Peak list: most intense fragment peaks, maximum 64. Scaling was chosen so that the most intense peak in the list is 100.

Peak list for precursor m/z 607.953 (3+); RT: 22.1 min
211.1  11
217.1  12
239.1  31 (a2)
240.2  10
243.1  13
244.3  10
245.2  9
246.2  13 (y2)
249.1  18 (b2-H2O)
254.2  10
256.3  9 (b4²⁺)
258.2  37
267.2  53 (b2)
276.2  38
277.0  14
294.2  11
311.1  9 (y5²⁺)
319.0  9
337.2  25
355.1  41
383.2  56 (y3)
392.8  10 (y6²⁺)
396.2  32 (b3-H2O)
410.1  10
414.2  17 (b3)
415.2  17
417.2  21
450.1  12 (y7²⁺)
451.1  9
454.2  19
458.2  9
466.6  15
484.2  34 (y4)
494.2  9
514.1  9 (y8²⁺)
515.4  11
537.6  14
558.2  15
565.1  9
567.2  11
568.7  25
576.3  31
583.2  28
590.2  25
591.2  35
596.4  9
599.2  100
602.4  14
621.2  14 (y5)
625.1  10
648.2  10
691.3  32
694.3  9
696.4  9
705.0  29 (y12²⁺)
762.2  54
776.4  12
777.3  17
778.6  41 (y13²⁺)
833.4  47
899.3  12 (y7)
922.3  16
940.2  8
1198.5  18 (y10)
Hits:
* HEFPINGQDYHTHAR (confident, 99%)
Modifications: none
Molecular formula: C80H112N26O24
Share of listed intensity explained: 31%
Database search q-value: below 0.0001
Protein match: SPbeta prophage-derived uncharacterized protein YomK (yomK, O31974)
Location: 25-39
Taxon: Bacillus subtilis

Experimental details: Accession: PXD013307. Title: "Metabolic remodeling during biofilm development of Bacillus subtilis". The sample material stems from Bacillus subtilis subsp. subtilis NCIB 3610 = ATCC 6051 = DSM 10. Conditions of this sample: strain: NCIB 3610; material: pellicle biofilm cells; time: 28 h. The proteins were cleaved with trypsin. Fragmentation technique: HCD. Expect fragment mass errors of up to 0.5 m/z.